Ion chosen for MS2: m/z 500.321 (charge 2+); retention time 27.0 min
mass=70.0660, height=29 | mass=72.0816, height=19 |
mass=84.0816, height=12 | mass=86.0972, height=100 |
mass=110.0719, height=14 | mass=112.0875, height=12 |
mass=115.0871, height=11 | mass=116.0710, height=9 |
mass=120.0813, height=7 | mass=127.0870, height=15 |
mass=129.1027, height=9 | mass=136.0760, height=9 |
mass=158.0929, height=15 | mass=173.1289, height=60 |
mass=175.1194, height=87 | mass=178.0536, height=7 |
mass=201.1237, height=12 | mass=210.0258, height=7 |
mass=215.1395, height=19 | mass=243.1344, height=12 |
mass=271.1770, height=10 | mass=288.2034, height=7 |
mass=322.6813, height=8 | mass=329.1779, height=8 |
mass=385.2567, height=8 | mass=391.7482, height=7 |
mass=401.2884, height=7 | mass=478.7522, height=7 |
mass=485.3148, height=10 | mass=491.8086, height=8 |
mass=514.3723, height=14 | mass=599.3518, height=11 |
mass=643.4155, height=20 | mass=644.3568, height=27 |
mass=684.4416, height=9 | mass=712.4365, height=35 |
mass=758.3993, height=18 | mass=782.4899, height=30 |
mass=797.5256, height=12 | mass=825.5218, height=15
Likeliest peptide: SIRELLIR [high, 99%]
Modifications: none
Formula: C44H82N14O12
Theoretical neutral mass: 998.6237 Da
Intensity explained: 68%
Cleavages seen: 6 of 7
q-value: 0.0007
From protein: Putative Disulfide oxidoreductase dsbA (NITINOP_0389, A0A0S4KN32)
Protein's organism: Candidatus Nitrospira
Stretches of unproven order: S1-I2
Assigned peaks:
y1	175.1194
y2	288.2034
y3	401.2884
y4	514.3723
y5	643.4155
b2	201.1237
b5	599.3518
b6	712.4365
b7	825.5218
y1-NH3	158.0929
y2-NH3	271.1770
y6-NH3	782.4899
y6-NH3 2+	391.7482
a2	173.1289
a6	684.4416
a7	797.5256
p-NH3 2+	491.8086
int. EL-CO	215.1395
int. EL	243.1344
imm. L/I	86.0972
imm. R-NH3	112.0875

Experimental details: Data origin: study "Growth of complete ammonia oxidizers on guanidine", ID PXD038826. Sample species: Candidatus Nitrospira inopinata. Proteomics of the comammox bacterium Nitrospira inopinata grown on guanidine or ammonium as sole substrate. The design compares protein expression between the two substrate treatments, with replicate cultures. Protease: trypsin. Tandem mass spectra were obtained on Q Exactive HF by means of HCD fragmentation.